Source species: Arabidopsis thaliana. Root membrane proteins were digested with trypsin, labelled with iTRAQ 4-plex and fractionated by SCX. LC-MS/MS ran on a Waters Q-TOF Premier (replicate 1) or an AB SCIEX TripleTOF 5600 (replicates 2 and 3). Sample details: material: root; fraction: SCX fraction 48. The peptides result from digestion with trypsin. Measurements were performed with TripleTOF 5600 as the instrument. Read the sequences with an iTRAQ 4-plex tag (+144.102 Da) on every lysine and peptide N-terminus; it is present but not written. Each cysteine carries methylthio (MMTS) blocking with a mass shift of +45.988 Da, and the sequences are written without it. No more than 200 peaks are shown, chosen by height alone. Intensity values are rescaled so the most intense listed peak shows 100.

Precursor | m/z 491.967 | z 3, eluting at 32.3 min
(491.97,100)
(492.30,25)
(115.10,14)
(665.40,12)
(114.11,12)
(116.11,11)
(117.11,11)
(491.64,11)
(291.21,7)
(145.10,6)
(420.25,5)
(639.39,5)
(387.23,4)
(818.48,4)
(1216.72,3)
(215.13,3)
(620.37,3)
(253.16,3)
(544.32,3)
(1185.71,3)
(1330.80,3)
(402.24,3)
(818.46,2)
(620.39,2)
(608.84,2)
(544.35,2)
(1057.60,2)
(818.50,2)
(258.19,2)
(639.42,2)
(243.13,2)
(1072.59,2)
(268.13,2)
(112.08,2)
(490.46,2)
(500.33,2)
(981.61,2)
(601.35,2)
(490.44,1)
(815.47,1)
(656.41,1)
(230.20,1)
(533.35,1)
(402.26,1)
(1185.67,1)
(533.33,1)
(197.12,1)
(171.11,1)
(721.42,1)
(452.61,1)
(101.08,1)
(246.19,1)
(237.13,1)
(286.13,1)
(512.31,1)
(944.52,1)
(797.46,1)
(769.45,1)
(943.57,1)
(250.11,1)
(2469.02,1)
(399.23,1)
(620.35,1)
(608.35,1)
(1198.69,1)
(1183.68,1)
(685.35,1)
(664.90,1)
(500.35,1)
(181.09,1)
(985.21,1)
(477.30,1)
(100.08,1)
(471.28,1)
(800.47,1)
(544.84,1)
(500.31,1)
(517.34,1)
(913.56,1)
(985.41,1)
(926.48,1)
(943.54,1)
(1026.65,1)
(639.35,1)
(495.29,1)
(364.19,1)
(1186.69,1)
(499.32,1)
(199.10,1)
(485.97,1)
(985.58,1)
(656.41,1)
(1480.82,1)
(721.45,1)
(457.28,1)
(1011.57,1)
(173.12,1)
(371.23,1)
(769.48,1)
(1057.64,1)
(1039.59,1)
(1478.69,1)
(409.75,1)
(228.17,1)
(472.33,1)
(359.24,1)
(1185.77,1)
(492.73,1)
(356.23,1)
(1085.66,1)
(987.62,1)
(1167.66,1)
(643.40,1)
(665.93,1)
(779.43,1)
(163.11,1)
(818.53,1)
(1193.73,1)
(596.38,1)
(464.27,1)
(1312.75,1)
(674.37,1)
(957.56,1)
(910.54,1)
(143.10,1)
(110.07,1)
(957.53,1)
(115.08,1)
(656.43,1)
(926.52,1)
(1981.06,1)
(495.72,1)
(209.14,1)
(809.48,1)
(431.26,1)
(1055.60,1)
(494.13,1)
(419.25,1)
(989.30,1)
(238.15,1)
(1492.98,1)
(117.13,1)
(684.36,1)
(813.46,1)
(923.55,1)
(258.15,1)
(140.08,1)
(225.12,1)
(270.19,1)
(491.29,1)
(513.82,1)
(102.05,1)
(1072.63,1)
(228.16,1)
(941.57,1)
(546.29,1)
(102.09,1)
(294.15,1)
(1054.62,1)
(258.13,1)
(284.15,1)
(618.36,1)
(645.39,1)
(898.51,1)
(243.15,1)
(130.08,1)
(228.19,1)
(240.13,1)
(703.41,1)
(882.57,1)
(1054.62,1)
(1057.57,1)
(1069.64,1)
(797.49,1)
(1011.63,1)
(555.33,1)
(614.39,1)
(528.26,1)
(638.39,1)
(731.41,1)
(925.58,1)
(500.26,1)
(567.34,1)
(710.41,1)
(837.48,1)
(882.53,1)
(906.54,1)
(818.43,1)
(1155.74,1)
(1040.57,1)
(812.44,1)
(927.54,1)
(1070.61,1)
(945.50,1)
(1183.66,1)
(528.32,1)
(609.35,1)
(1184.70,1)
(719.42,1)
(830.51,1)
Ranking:
#1 IELRPTSIEK [0.99]
PTMs: only the fixed ones; Measured neutral mass: 1472.879 Da
Matched peaks:
291.21 y1+
420.25 y2+
533.35 y3+
620.37 y4+
721.42 y5+
818.48 y6+
409.75 y6++
544.32 y8++
1216.72 y9+
608.84 y9++
258.19 b1+
387.23 b2+
500.33 b3+
656.41 b4+
471.28 b7++
1054.62 b8+
1183.68 b9+
402.24 y2-H2O+
703.41 y5-H2O+
800.47 y6-H2O+
957.53 y7-NH3+
1069.64 y8-H2O+
1070.61 y8-NH3+
1198.69 y9-H2O+
639.39 b4-NH3+
837.48 b6-NH3+
419.25 b6-NH3++
923.55 b7-H2O+
230.20 a1+
359.24 a2+
472.33 a3+
485.97 precursor-H2O+++
491.97 precursor+++
114.11 reporter ion
115.10 reporter ion
116.11 reporter ion
117.11 reporter ion
492.30 precursor+++ M+1
609.35 y9++ M+1
1184.70 b9+ M+1